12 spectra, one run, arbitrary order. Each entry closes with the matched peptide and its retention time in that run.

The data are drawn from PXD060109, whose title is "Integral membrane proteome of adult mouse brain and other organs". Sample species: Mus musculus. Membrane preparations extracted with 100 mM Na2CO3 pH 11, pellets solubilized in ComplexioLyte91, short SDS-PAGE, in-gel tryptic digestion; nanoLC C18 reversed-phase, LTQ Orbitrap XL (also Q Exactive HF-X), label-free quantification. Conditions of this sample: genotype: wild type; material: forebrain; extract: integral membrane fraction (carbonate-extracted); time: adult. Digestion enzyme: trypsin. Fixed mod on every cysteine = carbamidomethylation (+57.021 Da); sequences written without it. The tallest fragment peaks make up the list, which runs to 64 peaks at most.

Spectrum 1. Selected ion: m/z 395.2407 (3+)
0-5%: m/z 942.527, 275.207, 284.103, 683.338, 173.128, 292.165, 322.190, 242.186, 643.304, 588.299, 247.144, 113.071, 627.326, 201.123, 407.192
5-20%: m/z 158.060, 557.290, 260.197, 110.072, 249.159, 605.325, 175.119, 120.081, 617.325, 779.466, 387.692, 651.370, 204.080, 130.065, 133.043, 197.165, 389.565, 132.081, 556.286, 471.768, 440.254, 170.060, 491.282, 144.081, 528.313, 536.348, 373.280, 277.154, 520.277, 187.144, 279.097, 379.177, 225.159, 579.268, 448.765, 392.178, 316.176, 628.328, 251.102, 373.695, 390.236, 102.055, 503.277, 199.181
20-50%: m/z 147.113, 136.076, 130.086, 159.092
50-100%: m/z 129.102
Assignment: KLYKDYLLK
Conf.: 0.99
Fragment assignments:
147.113 → y1
260.197 → y2
373.280 → y3
187.144 → y3++
536.348 → y4
651.370 → y5
779.466 → y6
390.236 → y6++
942.527 → y7
471.768 → y7++
528.313 → y8++
242.186 → b2
129.102 → y1-H2O
130.086 → y1-NH3
225.159 → b2-NH3
316.176 → b5-NH3++
389.565 → prec-NH3+++
392.178 → internal-DYL
407.192 → internal-YKD
520.277 → internal-LYKD
136.076 → imm Y
RT: 60.6 min

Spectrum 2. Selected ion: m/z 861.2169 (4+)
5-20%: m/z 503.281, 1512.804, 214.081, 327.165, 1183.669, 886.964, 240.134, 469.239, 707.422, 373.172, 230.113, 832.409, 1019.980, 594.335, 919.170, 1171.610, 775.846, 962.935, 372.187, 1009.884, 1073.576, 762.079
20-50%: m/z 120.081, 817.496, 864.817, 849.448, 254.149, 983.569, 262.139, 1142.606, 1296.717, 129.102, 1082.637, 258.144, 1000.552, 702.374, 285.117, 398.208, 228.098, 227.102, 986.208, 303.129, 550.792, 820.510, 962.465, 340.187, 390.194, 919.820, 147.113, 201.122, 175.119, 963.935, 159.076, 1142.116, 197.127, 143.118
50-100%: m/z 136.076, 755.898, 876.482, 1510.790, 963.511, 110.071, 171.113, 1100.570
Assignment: LGSSAASLYPVLHFLLYVPELAHSPLYIQDK
Conf.: 0.99
Fragment assignments:
147.113 → y1
262.139 → y2
390.194 → y3
503.281 → y4
876.482 → y7
963.511 → y8
1100.570 → y9
550.792 → y9++
1171.610 → y10
1510.790 → y13
755.898 → y13++
886.964 → y15++
1073.576 → y18++
1142.116 → y19++
864.817 → y22+++
919.170 → y23+++
171.113 → b2
258.144 → b3
1296.717 → b13
129.102 → y1-H2O
372.187 → y3-H2O
373.172 → y3-NH3
240.134 → b3-H2O
327.165 → b4-H2O
398.208 → b5-H2O
469.239 → b6-H2O
832.409 → b9-H2O
143.118 → a2
159.076 → internal-SA
197.127 → internal-PV
201.122 → internal-SL
227.102 → internal-PE
230.113 → internal-SAA
303.129 → internal-GSSA
340.187 → internal-PEL
707.422 → internal-PVLHFL
110.071 → imm H
120.081 → imm F
136.076 → imm Y
RT: 144.8 min

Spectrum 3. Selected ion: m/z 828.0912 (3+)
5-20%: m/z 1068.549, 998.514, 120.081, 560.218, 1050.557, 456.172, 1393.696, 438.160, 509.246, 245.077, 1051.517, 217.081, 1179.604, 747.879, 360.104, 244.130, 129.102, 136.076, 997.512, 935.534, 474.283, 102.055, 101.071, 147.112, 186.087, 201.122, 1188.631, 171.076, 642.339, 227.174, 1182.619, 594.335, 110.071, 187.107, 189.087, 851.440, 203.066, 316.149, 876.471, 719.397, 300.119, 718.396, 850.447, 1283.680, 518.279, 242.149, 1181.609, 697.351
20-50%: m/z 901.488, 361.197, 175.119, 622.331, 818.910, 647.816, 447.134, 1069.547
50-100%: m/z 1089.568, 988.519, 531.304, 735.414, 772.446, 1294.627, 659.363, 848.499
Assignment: SGVAGHLILSDEDVTSELQGLWR
Conf.: 0.99
Fragment assignments:
175.119 → y1
361.197 → y2
474.283 → y3
531.304 → y4
659.363 → y5
772.446 → y6
901.488 → y7
988.519 → y8
1089.568 → y9
1188.631 → y10
244.130 → b3
509.246 → b6
622.331 → b7
735.414 → b8
848.499 → b9
935.534 → b10
1050.557 → b11
1179.604 → b12
1294.627 → b13
647.816 → b13++
1393.696 → b14
697.351 → b14++
747.879 → b15++
642.339 → y5-NH3
594.335 → a7
171.076 → internal-TS-H2O
186.087 → internal-QG
189.087 → internal-TS
201.122 → internal-LS
203.066 → internal-SD
217.081 → internal-SE
227.174 → internal-LI
242.149 → internal-LQ
245.077 → internal-DE
316.149 → internal-LSD
360.104 → internal-DED
447.134 → internal-SDED
101.071 → imm Q
102.055 → imm E
110.071 → imm H
RT: 134.8 min

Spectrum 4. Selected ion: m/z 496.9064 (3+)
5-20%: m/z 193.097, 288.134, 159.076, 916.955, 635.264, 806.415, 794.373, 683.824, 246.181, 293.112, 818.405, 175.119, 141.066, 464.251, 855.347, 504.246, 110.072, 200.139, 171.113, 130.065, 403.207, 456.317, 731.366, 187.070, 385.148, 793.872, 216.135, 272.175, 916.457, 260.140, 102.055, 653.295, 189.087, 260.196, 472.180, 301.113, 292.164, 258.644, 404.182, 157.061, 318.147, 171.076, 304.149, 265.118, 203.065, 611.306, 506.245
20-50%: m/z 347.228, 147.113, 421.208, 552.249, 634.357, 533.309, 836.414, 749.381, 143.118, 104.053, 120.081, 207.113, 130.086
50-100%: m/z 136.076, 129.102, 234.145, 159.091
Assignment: KYEMTSDTWLSK
Conf.: 0.99
Fragment assignments:
147.113 → y1
234.145 → y2
347.228 → y3
533.309 → y4
634.357 → y5
749.381 → y6
836.414 → y7
292.164 → b2
421.208 → b3
552.249 → b4
653.295 → b5
855.347 → b7
129.102 → y1-H2O
130.086 → y1-NH3
216.135 → y2-H2O
258.644 → y4-NH3++
731.366 → y6-H2O
818.405 → y7-H2O
404.182 → b3-NH3
318.147 → b5-H2O++
171.076 → internal-TS-H2O
189.087 → internal-TS
203.065 → internal-SD
260.140 → internal-TW-CO
265.118 → internal-YE-CO
288.134 → internal-TW
293.112 → internal-YE
102.055 → imm E
104.053 → imm M
136.076 → imm Y
159.091 → imm W
RT: 76.8 min

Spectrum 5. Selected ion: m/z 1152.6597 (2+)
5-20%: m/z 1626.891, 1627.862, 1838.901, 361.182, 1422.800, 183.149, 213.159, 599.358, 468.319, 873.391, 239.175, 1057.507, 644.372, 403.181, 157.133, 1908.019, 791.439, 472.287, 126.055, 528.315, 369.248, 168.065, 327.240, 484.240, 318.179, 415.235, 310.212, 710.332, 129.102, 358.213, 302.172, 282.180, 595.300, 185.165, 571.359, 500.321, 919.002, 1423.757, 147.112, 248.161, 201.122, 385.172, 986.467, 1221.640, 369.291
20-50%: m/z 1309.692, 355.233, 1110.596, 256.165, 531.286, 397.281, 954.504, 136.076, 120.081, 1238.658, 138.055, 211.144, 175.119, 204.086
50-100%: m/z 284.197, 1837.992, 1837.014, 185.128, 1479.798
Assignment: ALVIAPLFGIAQGVYFIGIGER
Conf.: 0.99
Fragment assignments:
175.119 → y1
361.182 → y3
531.286 → y5
644.372 → y6
791.439 → y7
954.504 → y8
1110.596 → y10
1238.658 → y11
1309.692 → y12
1479.798 → y14
1837.014 → y17
919.002 → y17++
1908.019 → y18
185.128 → b2
284.197 → b3
397.281 → b4
468.319 → b5
1221.640 → y11-NH3
157.133 → a2
183.149 → internal-PL-CO
185.165 → internal-LV-CO
211.144 → internal-PL
213.159 → internal-LV
282.180 → internal-IAP
318.179 → internal-LFG
358.213 → internal-PLF
415.235 → internal-PLFG
528.315 → internal-PLFGI
599.358 → internal-PLFGIA
120.081 → imm F
136.076 → imm Y
RT: 146.2 min

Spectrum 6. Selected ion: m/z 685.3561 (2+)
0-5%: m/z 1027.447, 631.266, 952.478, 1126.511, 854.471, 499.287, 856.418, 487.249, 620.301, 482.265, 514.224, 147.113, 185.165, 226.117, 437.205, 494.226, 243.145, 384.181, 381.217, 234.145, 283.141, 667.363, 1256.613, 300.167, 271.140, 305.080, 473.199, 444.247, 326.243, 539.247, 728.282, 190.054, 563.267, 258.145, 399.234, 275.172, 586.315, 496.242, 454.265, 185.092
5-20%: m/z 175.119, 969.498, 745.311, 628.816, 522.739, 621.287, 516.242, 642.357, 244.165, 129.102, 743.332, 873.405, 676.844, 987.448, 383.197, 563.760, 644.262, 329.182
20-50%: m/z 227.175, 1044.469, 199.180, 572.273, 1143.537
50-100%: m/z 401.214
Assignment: ILVGNKNDDPER
Conf.: 0.99
Fragment assignments:
175.119 → y1
401.214 → y3
516.242 → y4
631.266 → y5
745.311 → y6
873.405 → y7
437.205 → y7++
987.448 → y8
494.226 → y8++
1044.469 → y9
522.739 → y9++
1143.537 → y10
572.273 → y10++
1256.613 → y11
628.816 → y11++
227.175 → b2
326.243 → b3
854.471 → b8
969.498 → b9
728.282 → y6-NH3
1027.447 → y9-NH3
514.224 → y9-NH3++
1126.511 → y10-NH3
563.267 → y10-H2O++
563.760 → y10-NH3++
620.301 → y11-NH3++
952.478 → b9-NH3
199.180 → a2
676.844 → prec-NH3++
243.145 → internal-NK
271.140 → internal-VGN
300.167 → internal-GNK
399.234 → internal-VGNK
473.199 → internal-KNDD
RT: 38.7 min

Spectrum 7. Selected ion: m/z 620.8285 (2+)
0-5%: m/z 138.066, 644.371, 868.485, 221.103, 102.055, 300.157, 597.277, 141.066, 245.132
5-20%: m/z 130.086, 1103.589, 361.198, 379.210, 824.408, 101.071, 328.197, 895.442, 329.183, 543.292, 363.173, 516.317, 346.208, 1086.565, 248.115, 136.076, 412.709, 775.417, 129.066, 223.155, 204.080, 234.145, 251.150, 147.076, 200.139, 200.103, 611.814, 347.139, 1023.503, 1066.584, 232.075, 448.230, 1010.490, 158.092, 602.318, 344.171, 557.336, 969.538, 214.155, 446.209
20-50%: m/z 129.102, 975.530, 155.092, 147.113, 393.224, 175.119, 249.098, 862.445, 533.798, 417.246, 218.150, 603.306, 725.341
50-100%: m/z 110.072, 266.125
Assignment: HQISMQVAQAK
Conf.: 0.99
Fragment assignments:
147.113 → y1
218.150 → y2
346.208 → y3
417.246 → y4
516.317 → y5
644.371 → y6
775.417 → y7
862.445 → y8
975.530 → y9
1103.589 → y10
266.125 → b2
379.210 → b3
597.277 → b5
725.341 → b6
363.173 → b6++
824.408 → b7
412.709 → b7++
895.442 → b8
448.230 → b8++
1023.503 → b9
129.102 → y1-H2O
130.086 → y1-NH3
200.139 → y2-H2O
328.197 → y3-H2O
329.183 → y3-NH3
1086.565 → y10-NH3
543.292 → y10-H2O++
248.115 → b2-H2O
249.098 → b2-NH3
361.198 → b3-H2O
200.103 → internal-AQ
347.139 → internal-SMQ
446.209 → internal-SMQV
101.071 → imm Q
110.072 → imm H
RT: 41.8 min

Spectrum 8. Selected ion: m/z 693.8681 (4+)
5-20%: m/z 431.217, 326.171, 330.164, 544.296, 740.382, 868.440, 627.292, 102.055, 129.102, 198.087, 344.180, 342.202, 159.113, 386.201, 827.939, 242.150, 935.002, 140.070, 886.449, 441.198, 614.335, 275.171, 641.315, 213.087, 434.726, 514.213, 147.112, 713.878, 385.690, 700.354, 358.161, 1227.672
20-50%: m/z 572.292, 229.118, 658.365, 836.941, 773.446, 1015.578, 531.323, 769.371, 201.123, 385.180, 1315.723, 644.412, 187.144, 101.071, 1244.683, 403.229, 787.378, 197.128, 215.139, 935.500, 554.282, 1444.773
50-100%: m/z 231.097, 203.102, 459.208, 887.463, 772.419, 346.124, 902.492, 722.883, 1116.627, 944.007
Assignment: TEDLIQSVLTEVEAQTIEELKQQK
Conf.: 0.99
Fragment assignments:
147.112 → y1
275.171 → y2
403.229 → y3
531.323 → y4
644.412 → y5
773.446 → y6
902.492 → y7
1015.578 → y8
1116.627 → y9
1244.683 → y10
1315.723 → y11
658.365 → y11++
1444.773 → y12
722.883 → y12++
772.419 → y13++
836.941 → y14++
887.463 → y15++
944.007 → y16++
231.097 → b2
346.124 → b3
459.208 → b4
572.292 → b5
700.354 → b6
787.378 → b7
886.449 → b8
129.102 → y1-H2O
386.201 → y3-NH3
614.335 → y10-NH3++
713.878 → y12-H2O++
827.939 → y14-H2O++
935.002 → y16-H2O++
935.500 → y16-NH3++
213.087 → b2-H2O
441.198 → b4-H2O
554.282 → b5-H2O
769.371 → b7-H2O
868.440 → b8-H2O
203.102 → a2
544.296 → a5
187.144 → internal-LT-CO
197.128 → internal-LT-H2O
201.123 → internal-DL-CO
215.139 → internal-LT
229.118 → internal-DL
242.150 → internal-IQ
326.171 → internal-LTE-H2O
330.164 → internal-TEV
342.202 → internal-DLI
344.180 → internal-LTE
358.161 → internal-EDL
101.071 → imm Q
102.055 → imm E
RT: 144.0 min

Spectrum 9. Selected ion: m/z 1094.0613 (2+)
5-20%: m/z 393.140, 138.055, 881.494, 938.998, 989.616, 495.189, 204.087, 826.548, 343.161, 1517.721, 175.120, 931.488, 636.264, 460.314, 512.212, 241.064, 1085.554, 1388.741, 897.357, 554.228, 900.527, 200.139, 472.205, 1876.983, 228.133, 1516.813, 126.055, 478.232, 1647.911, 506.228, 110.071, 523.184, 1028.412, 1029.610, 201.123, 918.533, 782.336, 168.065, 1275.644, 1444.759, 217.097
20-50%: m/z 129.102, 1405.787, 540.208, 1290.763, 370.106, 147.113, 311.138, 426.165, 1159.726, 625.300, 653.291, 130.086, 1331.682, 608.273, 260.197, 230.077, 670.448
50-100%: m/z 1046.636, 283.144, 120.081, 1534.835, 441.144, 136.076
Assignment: FYDNIEDMIGYRPLSLIK
Conf.: 0.99
Fragment assignments:
147.113 → y1
260.197 → y2
460.314 → y4
670.448 → y6
826.548 → y7
989.616 → y8
1046.636 → y9
1159.726 → y10
1290.763 → y11
1405.787 → y12
1534.835 → y13
1647.911 → y14
881.494 → y15++
1876.983 → y16
938.998 → y16++
311.138 → b2
426.165 → b3
540.208 → b4
653.291 → b5
782.336 → b6
897.357 → b7
1028.412 → b8
129.102 → y1-H2O
130.086 → y1-NH3
1029.610 → y9-NH3
1516.813 → y13-H2O
523.184 → b4-NH3
636.264 → b5-NH3
283.144 → a2
512.212 → a4
625.300 → a5
1085.554 → prec-NH3++
200.139 → internal-NI-CO
201.123 → internal-LS
228.133 → internal-NI
230.077 → internal-DN
343.161 → internal-DNI
393.140 → internal-YDN
472.205 → internal-DNIE
506.228 → internal-YDNI
120.081 → imm F
136.076 → imm Y
RT: 134.7 min

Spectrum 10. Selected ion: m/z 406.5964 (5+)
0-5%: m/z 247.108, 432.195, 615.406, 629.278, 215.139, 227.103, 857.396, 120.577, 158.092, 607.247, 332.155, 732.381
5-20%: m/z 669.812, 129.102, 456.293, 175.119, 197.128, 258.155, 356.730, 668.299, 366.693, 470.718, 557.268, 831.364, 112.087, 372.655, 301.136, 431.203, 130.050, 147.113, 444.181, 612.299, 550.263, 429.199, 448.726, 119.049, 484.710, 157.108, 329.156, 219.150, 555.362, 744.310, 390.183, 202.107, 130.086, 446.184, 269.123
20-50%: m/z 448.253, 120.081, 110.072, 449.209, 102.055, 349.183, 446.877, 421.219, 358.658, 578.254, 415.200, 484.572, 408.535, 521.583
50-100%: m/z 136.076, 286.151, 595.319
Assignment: REYEIDGRDYHFVSSR
Conf.: 0.99
Fragment assignments:
175.119 → y1
349.183 → y3
448.253 → y4
595.319 → y5
732.381 → y6
366.693 → y6++
612.299 → y10++
408.535 → y10+++
669.812 → y11++
446.877 → y11+++
484.572 → y12+++
286.151 → b2
449.209 → b3
578.254 → b4
432.195 → b7++
157.108 → y1-H2O
158.092 → y1-NH3
332.155 → y3-NH3
269.123 → b2-NH3
431.203 → b3-H2O
258.155 → a2
421.219 → a3
550.263 → a4
329.156 → internal-DGR
444.181 → internal-DGRD
102.055 → imm E
110.072 → imm H
112.087 → imm R-NH3
120.081 → imm F
136.076 → imm Y
RT: 69.9 min

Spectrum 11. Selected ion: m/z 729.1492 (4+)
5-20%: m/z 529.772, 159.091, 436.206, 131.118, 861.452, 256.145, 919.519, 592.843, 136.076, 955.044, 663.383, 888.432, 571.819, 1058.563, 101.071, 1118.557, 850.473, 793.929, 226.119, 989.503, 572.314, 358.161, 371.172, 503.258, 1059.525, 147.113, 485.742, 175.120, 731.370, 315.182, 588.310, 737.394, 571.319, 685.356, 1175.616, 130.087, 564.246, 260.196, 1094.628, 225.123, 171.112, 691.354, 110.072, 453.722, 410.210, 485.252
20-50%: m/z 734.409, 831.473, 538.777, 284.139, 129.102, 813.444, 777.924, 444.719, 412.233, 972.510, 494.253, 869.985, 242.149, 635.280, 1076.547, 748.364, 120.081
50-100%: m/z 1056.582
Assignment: QHTPNLQSVAVLASPWKPQPAGAFQLK
Conf.: 0.99
Fragment assignments:
147.113 → y1
260.196 → y2
663.383 → y6
831.473 → y8
1056.582 → y10
592.843 → y11++
777.924 → y14++
813.444 → y15++
869.985 → y16++
919.519 → y17++
955.044 → y18++
691.354 → b6
410.210 → b7++
453.722 → b8++
503.258 → b9++
1076.547 → b10
538.777 → b10++
1175.616 → b11
588.310 → b11++
129.102 → y1-H2O
130.087 → y1-NH3
888.432 → b8-H2O
444.719 → b8-H2O++
494.253 → b9-H2O++
1059.525 → b10-NH3
529.772 → b10-H2O++
101.071 → a1
171.112 → internal-VA
226.119 → internal-PQ
242.149 → internal-LQ
256.145 → internal-PW-CO
284.139 → internal-PW
315.182 → internal-WK
371.172 → internal-SPW
412.233 → internal-PWK
110.072 → imm H
120.081 → imm F
159.091 → imm W
RT: 118.6 min

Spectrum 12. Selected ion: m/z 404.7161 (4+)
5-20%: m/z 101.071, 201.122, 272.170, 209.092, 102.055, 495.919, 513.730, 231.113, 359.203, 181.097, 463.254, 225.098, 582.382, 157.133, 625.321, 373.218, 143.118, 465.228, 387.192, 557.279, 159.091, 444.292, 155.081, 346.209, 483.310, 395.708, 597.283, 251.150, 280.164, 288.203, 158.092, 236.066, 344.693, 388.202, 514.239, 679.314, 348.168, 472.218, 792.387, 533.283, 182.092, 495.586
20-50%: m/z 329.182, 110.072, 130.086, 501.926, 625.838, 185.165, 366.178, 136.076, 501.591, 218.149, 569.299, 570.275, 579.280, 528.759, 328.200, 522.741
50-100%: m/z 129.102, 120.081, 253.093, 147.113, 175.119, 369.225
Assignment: IDHIYREETLQAK
Conf.: 0.99
Fragment assignments:
147.113 → y1
218.149 → y2
346.209 → y3
569.299 → y9++
625.838 → y10++
463.254 → y11+++
501.591 → y12+++
366.178 → b3
528.759 → b8++
579.280 → b9++
129.102 → y1-H2O
130.086 → y1-NH3
328.200 → y3-H2O
329.182 → y3-NH3
348.168 → b3-H2O
570.275 → b9-H2O++
201.122 → a2
101.071 → imm Q
102.055 → imm E
110.072 → imm H
136.076 → imm Y
501.926 → y12+++ iso1
RT: 51.1 min